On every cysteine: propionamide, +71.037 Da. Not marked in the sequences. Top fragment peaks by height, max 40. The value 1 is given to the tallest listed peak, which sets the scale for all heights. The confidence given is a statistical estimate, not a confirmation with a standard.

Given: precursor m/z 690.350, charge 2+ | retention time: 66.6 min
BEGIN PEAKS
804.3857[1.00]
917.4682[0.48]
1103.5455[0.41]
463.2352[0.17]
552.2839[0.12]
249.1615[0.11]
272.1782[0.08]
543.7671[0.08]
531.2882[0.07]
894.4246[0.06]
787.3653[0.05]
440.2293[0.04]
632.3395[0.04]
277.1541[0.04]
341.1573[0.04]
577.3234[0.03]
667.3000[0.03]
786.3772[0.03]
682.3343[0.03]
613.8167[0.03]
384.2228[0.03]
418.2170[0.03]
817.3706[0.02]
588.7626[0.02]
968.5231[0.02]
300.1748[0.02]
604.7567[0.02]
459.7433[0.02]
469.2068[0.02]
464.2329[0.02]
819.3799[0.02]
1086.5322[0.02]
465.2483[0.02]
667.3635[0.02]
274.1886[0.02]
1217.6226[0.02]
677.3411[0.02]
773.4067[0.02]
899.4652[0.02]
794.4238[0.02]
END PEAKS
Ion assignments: y5 531.2882, y6 632.3395, y8 804.3857, y9 917.4682, y10 1103.5455, y10²⁺ 552.2839, b2 277.1541, b3 463.2352, y8-H2O 786.3772, y8-NH3 787.3653, y9-H2O 899.4652, y10-NH3 1086.5322, y10-NH3²⁺ 543.7671, a2 249.1615
Ranked matches:
* YIWIDGTGEGLR (0.90)
Calculated monoisotopic mass: 1378.6881 Da
Backbone bonds with an ion: 5 of 11
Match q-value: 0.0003
Observed mass: 1378.685 Da
Cleavage: one end was not made by the enzyme
Residues whose order the peaks leave open: Y1-I2, D5-G6, G8-R12

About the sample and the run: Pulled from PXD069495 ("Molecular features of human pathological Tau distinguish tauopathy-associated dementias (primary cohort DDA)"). The sample derives from Homo sapiens. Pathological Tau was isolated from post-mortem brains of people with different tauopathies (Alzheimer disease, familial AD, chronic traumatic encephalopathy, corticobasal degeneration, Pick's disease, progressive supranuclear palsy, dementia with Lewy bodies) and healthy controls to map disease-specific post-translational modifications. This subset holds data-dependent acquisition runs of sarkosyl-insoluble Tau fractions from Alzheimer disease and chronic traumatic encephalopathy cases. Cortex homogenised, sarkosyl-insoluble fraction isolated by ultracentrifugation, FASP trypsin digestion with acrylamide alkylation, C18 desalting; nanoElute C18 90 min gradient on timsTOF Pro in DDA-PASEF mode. Experimental condition: material: cerebral cortex; clinical group: chronic traumatic encephalopathy; extract: sarkosyl-insoluble fraction. The enzyme used for digestion was trypsin. MS instrument: timsTOF Pro.